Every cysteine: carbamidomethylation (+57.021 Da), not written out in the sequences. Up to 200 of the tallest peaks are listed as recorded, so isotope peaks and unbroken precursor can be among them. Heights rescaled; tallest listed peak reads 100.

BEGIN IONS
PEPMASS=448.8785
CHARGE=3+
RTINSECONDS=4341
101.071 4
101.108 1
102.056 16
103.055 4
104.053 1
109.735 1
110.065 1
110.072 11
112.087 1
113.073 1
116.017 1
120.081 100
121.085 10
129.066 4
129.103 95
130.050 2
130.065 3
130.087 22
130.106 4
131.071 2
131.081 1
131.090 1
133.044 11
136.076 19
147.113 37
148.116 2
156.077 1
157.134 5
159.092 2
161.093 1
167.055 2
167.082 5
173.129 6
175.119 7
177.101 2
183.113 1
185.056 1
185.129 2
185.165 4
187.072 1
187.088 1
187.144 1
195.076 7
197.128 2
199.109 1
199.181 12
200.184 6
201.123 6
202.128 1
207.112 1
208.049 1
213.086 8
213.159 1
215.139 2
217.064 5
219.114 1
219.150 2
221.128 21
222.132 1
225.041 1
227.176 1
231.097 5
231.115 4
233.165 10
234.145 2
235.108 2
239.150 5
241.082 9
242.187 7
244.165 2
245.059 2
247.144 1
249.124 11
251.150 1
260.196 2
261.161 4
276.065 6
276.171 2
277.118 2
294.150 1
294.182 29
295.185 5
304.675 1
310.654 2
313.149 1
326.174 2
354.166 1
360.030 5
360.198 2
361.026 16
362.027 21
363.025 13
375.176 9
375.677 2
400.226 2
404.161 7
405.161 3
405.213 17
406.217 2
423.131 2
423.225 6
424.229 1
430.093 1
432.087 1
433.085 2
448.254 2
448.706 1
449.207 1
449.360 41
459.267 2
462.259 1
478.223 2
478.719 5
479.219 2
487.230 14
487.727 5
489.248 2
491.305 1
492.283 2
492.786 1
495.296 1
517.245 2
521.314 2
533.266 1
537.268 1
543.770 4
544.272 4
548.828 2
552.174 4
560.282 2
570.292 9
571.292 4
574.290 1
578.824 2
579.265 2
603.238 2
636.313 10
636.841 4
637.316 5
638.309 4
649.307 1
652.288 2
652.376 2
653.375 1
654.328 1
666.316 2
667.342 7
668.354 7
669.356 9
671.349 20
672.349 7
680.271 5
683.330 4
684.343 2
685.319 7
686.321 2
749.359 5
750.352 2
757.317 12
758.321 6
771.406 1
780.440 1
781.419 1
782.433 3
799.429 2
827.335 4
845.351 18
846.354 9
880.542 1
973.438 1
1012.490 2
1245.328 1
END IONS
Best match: EEIKCDFEFK
Estimated probability: 99%
Chemical formula: C60H89N13O20S; Precursor mass error: +5.1 ppm; Share of listed intensity explained: 49%; Organism: Homo sapiens; Neutral mass: 1343.614 Da
Fragment ions:
ion	m/z
imm K	101.108
a1	102.056
imm F	120.081
imm F isotope	121.085
y1-H2O	129.103
y1-NH3	130.087
imm C(cam)	133.044
y1	147.113
y1 isotope	148.116
a2	231.097
b2-H2O	241.082
y2-H2O	276.171
y2	294.182
y2 isotope	295.185
b3-H2O	354.166
int. KCD	404.161
int. KCD isotope	405.161
y3-H2O	405.213
y3-H2O isotope	406.217
int. CDF	423.131
y3	423.225
y3 isotope	424.229
y7-H2O²⁺	478.223
y7-NH3²⁺	478.719
y7-NH3²⁺ isotope	479.219
y7²⁺	487.230
y7²⁺ isotope	487.727
int. IKCD	517.245
y8²⁺	543.770
y8²⁺ isotope	544.272
int. CDFE	552.174
y4	570.292
y4 isotope	571.292
y5	685.319
y5 isotope	686.321
b6-H2O	757.317
b6-H2O isotope	758.321
y6-H2O	827.335
y6	845.351
y6 isotope	846.354
y7	973.438

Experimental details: The material is from Homo sapiens. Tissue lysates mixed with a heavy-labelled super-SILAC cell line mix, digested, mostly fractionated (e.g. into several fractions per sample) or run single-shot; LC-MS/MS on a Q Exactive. Protease for the digest: trypsin. Fragmentation technique: HCD.